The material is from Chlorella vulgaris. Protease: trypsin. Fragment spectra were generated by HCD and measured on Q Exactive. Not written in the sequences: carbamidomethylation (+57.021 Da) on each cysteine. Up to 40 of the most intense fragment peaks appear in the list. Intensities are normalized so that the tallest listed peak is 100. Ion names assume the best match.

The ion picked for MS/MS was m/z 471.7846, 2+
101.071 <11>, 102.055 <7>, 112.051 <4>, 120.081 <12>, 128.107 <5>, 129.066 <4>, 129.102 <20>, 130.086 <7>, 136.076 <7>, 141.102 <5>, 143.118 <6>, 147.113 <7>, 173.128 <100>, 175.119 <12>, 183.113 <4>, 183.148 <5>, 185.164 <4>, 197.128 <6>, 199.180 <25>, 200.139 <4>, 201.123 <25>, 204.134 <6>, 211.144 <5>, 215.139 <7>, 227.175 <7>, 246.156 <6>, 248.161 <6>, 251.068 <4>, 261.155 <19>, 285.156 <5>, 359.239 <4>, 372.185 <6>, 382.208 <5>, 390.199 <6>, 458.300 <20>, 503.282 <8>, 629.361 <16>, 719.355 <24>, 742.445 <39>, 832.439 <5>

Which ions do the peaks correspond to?
147.113 -> y1, 248.161 -> y2, 458.300 -> y4, 629.361 -> y6, 742.445 -> y7, 201.123 -> b2, 129.102 -> y1-H2O, 130.086 -> y1-NH3, 183.113 -> b2-H2O, 173.128 -> a2, 183.148 -> int PL-CO, 197.128 -> int LT-H2O, 211.144 -> int PL, 215.139 -> int LT, 285.156 -> int LGN, 382.208 -> int LGNP

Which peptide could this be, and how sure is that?
TVLGNPLTK [99%]

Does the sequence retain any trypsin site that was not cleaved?
Zero missed sites.